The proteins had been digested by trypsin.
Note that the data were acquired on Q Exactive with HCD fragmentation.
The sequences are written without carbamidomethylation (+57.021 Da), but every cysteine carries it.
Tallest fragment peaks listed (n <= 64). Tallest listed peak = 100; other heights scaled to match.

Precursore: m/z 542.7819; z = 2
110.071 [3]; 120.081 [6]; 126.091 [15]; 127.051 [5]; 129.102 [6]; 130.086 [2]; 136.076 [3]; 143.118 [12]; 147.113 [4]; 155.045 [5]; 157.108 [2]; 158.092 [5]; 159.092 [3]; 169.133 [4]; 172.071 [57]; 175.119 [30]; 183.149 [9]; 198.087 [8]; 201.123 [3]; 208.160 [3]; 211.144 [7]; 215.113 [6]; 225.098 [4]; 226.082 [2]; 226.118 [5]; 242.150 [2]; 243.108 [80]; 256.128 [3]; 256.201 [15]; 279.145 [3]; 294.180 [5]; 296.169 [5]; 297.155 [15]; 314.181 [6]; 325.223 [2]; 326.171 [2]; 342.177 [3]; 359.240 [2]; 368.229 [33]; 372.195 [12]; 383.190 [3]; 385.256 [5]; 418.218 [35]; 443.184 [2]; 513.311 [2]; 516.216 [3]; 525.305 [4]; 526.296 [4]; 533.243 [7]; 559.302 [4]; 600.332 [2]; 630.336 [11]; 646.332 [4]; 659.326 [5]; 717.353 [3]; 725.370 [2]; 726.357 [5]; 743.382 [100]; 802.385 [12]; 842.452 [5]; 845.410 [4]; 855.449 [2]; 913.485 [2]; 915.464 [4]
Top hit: GNAVPIDGWR
Probability: 0.99
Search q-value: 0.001
Observed mass: 1083.549 Da
What each peak is: 743.382 is y6+, 243.108 is b3+, 172.071 is b2+, 418.218 is y3+, 175.119 is y1+, 372.195 is y6++, 183.149 is PI-CO internal, 533.243 is y4+, 211.144 is PI internal, 314.181 is a4+, 215.113 is a3+, 158.092 is y1-NH3+, 155.045 is b2-NH3+, 726.357 is y6-NH3+, 842.452 is y7+, 225.098 is b3-H2O+, 646.332 is y5+, 342.177 is b4+, 383.190 is PIDG internal, 159.092 is Imm-W, 516.216 is y4-NH3+, 725.370 is y6-H2O+, 326.171 is PID internal, 913.485 is y8+, 226.082 is b3-NH3+, 157.108 is y1-H2O+